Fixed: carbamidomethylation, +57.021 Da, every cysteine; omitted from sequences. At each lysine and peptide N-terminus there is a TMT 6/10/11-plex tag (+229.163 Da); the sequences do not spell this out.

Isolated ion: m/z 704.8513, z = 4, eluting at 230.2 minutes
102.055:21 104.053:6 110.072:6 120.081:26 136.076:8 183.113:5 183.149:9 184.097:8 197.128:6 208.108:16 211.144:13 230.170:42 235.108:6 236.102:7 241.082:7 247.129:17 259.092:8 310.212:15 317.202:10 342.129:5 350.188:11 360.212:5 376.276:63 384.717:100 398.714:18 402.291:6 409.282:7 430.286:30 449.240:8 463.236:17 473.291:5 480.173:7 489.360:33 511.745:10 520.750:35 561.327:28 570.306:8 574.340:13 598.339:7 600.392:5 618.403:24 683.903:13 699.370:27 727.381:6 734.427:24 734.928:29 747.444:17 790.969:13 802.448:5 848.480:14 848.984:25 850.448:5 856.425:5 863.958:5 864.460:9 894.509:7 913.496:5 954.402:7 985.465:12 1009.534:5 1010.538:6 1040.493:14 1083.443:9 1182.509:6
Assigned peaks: y1 376.276 | y2 489.360 | y3 618.403 | y4 747.444 | y5 894.509 | y6 1009.534 | y7²⁺ 683.903 | y8²⁺ 734.427 | y9²⁺ 790.969 | y10²⁺ 848.480 | b1 317.202 | b2 430.286 | b3 561.327 | y3-H2O 600.392 | a2 402.291 | int(PED) 342.129 | int(TKD) 574.340 | immonium E 102.055 | immonium M 104.053 | immonium F 120.081 | cleaved tag 230.170 | y8²⁺ iso1 734.928 | y10²⁺ iso1 848.984 | y6 iso1 1010.538
Peptide candidates: {"SLMS[Phospho]S[Phospho]PEDLTKDFEELK": 0.99}
Mods: phosphorylation on S4 and phosphorylation on S5; Mass error: +5.3 ppm; Bonds covered: 13 of 16; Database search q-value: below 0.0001; Species: Mus musculus; Residues the ladder does not order: S4-E7

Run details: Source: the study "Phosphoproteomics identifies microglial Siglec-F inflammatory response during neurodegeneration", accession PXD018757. The sample was sourced from Mus musculus. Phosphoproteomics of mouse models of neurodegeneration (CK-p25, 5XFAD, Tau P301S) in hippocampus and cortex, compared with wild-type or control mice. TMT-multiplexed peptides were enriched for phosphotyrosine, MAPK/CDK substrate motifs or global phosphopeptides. Proteins were subjected to digestion with trypsin. Note that fragmentation was by HCD.